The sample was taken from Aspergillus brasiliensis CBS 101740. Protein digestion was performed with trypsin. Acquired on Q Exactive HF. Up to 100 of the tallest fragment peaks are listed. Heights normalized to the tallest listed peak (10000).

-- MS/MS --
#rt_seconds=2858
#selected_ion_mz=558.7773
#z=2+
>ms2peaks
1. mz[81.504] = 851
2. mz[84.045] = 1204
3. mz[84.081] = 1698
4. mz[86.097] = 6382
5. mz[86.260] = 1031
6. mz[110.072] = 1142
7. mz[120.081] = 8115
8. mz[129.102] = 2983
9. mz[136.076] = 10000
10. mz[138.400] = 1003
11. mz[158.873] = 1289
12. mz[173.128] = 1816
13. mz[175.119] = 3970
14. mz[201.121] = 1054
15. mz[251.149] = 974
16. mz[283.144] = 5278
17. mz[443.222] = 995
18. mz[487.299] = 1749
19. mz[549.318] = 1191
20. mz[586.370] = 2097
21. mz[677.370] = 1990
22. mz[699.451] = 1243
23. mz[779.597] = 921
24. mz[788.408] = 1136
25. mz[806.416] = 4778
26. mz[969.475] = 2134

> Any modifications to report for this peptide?
No, none.

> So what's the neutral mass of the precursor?
Taking the proton mass 1.00728 off the m/z and then multiplying by 2 gives 1115.540 Da.

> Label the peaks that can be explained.
mz,ion
84.045,imm E-H2O
86.097,imm L/I
120.081,imm F
136.076,imm Y
175.119,y1
283.144,a2
549.318,y4
677.370,y5
788.408,y6-H2O
806.416,y6
969.475,y7

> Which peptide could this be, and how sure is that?
FYEQNFLR
Conf.: secure

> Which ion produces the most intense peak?
For m/z 136.076, the assignment is imm Y: the immonium ion of tyrosine.